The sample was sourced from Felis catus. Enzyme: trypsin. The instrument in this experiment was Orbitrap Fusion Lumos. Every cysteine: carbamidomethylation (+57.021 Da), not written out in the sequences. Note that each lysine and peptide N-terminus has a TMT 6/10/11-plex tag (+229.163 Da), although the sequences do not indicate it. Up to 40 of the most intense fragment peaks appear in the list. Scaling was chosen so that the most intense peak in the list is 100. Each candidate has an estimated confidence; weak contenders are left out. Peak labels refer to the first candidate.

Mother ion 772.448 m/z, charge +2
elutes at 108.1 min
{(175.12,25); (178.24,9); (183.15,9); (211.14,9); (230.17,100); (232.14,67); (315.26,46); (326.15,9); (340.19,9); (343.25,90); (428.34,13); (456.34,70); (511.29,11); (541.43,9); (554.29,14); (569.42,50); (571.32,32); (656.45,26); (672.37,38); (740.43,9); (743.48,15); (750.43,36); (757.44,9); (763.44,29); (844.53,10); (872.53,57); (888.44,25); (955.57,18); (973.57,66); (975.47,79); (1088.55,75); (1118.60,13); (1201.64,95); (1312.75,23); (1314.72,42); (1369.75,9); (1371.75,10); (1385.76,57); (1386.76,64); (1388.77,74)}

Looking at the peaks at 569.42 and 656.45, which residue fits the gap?
Gap of 87.03 observed, consistent with residue mass 87.03 for serine (S).

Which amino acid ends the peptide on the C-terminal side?
R, that is, arginine.

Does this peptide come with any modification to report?
No, none to report.

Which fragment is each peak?
y1 at 175.12, y2 at 232.14, y5 at 571.32, y6 at 672.37, y8 at 888.44, y9 at 975.47, y10 at 1088.55, y11 at 1201.64, b1 at 343.25, b2 at 456.34, b3 at 569.42, b4 at 656.45, b5 at 743.48, b6 at 872.53, b7 at 973.57, b10 at 1312.75, y5-NH3 at 554.29, b7-H2O at 955.57, a1 at 315.26, a2 at 428.34, a3 at 541.43, a6 at 844.53, prec-H2O++ at 763.44, int. PI-CO at 183.15, int. PI at 211.14, int. PIE at 340.19, whole tag at 230.17

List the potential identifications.
LLLSSETPIEGR
Conf.: 0.99
Competing matches: none close

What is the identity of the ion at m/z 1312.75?
m/z 1312.75, ion b10, the first 10 residues (LLLSSETPIE), charge 1+.

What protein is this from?
Adipocyte plasma membrane-associated protein (APMAP, A0ABI7VY13), residues 255 to 266.

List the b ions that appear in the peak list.
b1, b2, b3, b4, b5, b6, b7 and b10.